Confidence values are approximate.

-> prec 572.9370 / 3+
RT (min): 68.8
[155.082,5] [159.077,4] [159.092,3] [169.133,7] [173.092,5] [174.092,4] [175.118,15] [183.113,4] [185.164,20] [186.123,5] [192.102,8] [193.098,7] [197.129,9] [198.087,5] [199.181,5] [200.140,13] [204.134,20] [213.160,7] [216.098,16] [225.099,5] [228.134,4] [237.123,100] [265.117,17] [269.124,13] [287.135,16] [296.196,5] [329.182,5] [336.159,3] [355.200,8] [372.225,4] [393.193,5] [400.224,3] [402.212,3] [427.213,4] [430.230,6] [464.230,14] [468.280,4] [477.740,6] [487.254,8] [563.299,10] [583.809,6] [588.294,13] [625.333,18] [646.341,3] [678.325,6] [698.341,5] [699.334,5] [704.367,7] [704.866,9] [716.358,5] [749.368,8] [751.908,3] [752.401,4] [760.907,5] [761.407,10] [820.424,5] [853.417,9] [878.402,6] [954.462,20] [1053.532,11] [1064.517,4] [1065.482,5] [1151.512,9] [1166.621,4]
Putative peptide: LVESHSWEADVASMR
Confidence: 99%
Next best: nothing close
Theoretical neutral mass: 1715.7937 Da; Mass error: -2.6 ppm; Bonds covered: 9 of 14; Observed mass: 1715.789 Da; Order taken from the database: L1-V2, E3-H5, S6-W7, S13-M14
Matched peaks: 185.16 [a(2)]; 175.12 [y(1)]; 464.23 [y(4)]; 563.30 [y(5)]; 1151.51 [y(10)]; 749.37 [y(7)]; 213.16 [b(2)]; 678.33 [y(6)]; 878.40 [y(8)]; 393.19 [y(3)]; 159.09 [imm W]

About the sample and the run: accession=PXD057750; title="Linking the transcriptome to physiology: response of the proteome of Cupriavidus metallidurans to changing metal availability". The sample was obtained from Cupriavidus metallidurans CH34. Sample conditions: medium: Tris-buffered mineral salt medium with sodium gluconate. The protease used was trypsin. MS2 spectra: HCD, acquired on Orbitrap Exploris 480.